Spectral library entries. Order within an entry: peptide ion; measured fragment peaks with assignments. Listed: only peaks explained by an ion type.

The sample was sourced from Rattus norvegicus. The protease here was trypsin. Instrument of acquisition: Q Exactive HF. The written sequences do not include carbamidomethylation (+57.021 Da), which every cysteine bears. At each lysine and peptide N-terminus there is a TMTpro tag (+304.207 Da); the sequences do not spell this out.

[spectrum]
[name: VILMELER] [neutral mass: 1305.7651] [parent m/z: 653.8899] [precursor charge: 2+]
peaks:
- 112.087	22 (imm(R-NH3))
- 158.092	33 (y1-NH3)
- 175.119	271 (y1)
- 287.135	26 (y2-NH3)
- 304.161	22 (y2)
- 305.215	69 (whole tag)
- 374.174	24 (int. LME)
- 376.288	46 (a1)
- 400.219	22 (y3-NH3)
- 404.283	146 (b1)
- 417.246	100 (y3)
- 487.258	23 (int. ILME)
- 517.367	98 (b2)
- 630.451	156 (b3)
- 677.330	33 (y5)
- 761.492	90 (b4)
- 790.413	66 (y6)
- 890.535	178 (b5)
- 903.497	134 (y7)
- 1003.622	31 (b6)
- 1306.773	1000 (precursor)
How sure: very high

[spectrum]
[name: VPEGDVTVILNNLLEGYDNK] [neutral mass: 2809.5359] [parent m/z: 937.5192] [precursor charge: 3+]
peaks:
- 183.113	54 (int. VT-H2O)
- 199.180	30 (int. IL-CO)
- 201.123	27 (int. VT)
- 227.175	29 (int. IL)
- 228.134	55 (int. LN)
- 229.093	60 (int. NN)
- 305.214	74 (whole tag)
- 341.218	42 (int. ILN)
- 342.177	129 (int. LNN)
- 376.287	53 (a1)
- 399.151	52 (int. PEGD)
- 404.283	487 (b1)
- 451.320	161 (y1)
- 455.261	67 (int. ILNN)
- 565.363	227 (y2)
- 630.378	86 (b3)
- 680.390	277 (y3)
- 687.399	36 (b4)
- 802.426	380 (b5)
- 843.453	148 (y4)
- 883.447	35 (y5-NH3)
- 900.474	491 (y5)
- 901.493	346 (b6)
- 984.532	1000 (b7-H2O)
- 1002.542	664 (b7)
- 1011.506	96 (y6-H2O)
- 1012.494	42 (y6-NH3)
- 1029.517	371 (y6)
- 1083.600	866 (b8-H2O)
- 1101.612	539 (b8)
- 1142.601	321 (y7)
- 1214.695	485 (b9)
- 1255.686	71 (y8)
- 1327.779	145 (b10)
- 1369.731	35 (y9)
- 1441.822	29 (b11)
- 1466.743	36 (y10-NH3)
- 1483.766	52 (y10)
- 1538.839	131 (b12-NH3)
- 1555.864	248 (b12)
- 1596.852	27 (y11)
- 1650.934	46 (b13-H2O)
- 1668.948	225 (b13)
How sure: very high

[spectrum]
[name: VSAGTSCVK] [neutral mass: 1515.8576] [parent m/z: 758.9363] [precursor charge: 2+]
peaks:
- 305.215	613 (whole tag)
- 376.288	362 (a1)
- 404.283	822 (b1)
- 451.320	1000 (y1)
- 491.315	294 (b2)
- 534.358	81 (a3)
- 550.389	211 (y2)
- 562.352	269 (b3)
- 619.374	160 (b4)
- 710.417	282 (y3)
- 720.421	219 (b5)
- 797.451	327 (y4)
- 807.454	211 (b6)
- 898.500	72 (y5)
- 955.523	191 (y6)
- 956.524	218 (y6 isotope)
- 967.483	164 (b7)
- 1026.558	319 (y7)
- 1038.561	162 (a8)
- 1066.553	304 (b8)
How sure: very high